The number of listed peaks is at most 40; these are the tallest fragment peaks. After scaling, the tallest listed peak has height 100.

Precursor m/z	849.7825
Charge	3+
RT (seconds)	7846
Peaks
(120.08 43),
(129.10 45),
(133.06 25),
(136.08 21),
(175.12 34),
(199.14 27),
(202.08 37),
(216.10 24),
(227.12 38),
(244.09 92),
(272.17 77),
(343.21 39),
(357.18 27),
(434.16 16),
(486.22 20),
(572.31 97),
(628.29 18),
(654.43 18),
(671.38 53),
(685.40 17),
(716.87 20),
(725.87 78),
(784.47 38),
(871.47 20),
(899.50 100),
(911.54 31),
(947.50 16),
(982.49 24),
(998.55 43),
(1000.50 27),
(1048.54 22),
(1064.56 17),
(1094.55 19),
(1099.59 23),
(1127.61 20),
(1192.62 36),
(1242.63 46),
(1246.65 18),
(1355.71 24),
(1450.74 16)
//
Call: DQLEAAKPEPIIDEVDLTNLAPR 99%
Formula: C111H183N29O39
Explained intensity: 52%
Measured neutral mass: 2546.326 Da
Residues the ladder does not order: D1-Q2, K7-E9, P10-I11, T18-L20
Assigned peaks: {"899.50": "y(8)", "244.09": "b(2)", "272.17": "y(2)", "671.38": "y(6)", "1242.63": "y(11)", "998.55": "y(9)", "343.21": "y(3)", "784.47": "y(7)", "1192.62": "b(11)", "175.12": "y(1)", "357.18": "b(3)", "216.10": "a(2)", "982.49": "b(9)", "1355.71": "y(12)", "1127.61": "y(10)", "486.22": "b(4)", "1094.55": "b(20)-NH3++", "628.29": "b(6)"}

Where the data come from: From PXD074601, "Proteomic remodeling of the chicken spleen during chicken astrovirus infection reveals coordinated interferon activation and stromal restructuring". The specimen is from Gallus gallus. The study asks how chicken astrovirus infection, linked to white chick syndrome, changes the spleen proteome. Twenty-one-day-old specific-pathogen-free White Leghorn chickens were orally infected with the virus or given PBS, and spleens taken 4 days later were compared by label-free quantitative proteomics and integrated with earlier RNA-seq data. Conditions of this sample: strain: specific-pathogen-free White Leghorn; material: spleen; time: 4 days post-infection. Proteins were proteolysed with trypsin. The instrument in this experiment was Q Exactive.